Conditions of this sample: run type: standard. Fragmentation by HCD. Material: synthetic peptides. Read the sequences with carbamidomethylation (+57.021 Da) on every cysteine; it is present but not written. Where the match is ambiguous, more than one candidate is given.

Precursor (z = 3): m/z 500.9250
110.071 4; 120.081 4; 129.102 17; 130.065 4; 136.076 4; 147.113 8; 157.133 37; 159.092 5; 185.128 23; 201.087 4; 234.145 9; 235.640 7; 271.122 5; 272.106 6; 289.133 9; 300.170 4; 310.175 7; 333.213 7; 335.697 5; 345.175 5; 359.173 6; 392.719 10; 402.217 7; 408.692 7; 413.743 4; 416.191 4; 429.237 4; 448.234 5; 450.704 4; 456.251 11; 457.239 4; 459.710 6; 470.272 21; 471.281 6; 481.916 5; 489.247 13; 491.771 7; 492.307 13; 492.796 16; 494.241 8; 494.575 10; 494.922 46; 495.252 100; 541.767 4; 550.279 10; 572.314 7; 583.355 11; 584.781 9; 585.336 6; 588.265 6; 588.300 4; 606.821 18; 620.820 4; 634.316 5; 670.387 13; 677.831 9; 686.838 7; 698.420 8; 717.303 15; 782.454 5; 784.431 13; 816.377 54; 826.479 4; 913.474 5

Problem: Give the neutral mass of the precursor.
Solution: Neutral mass: 1499.753 Da; formula: (m/z − 1.00728) × 3.

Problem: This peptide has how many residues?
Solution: 12 residues long.

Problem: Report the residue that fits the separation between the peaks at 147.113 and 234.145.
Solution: Difference 87.032, in line with serine (S) (residue mass 87.032).

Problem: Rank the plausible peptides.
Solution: CKLWENSLHVSK
Probability correct: 99%

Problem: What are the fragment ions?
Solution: y1 = 147.113, y2 = 234.145, y3 = 333.213, y4 = 470.272, y4++ = 235.640, y5 = 583.355, y6 = 670.387, y6++ = 335.697, y7 = 784.431, y7++ = 392.719, y8 = 913.474, y8++ = 457.239, y9++ = 550.279, y10++ = 606.821, b2 = 289.133, b3 = 402.217, b4 = 588.300, b5++ = 359.173, b6++ = 416.191, b7++ = 459.710, b9++ = 584.781, b10++ = 634.316, b11++ = 677.831, y1-H2O = 129.102, y8-H2O++ = 448.234, y9-NH3++ = 541.767, b2-H2O = 271.122, b2-NH3 = 272.106, b7-H2O++ = 450.704, precursor-H2O+++ = 494.922, precursor-NH3+++ = 495.252, int. LW = 300.170, H immonium = 110.071, W immonium = 159.092

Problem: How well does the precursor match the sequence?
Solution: Compared with the calculated m/z (500.9258), the error amounts to -1.5 ppm.

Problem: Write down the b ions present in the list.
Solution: b2, b3, b4, b5, b6, b7, b9, b10 and b11.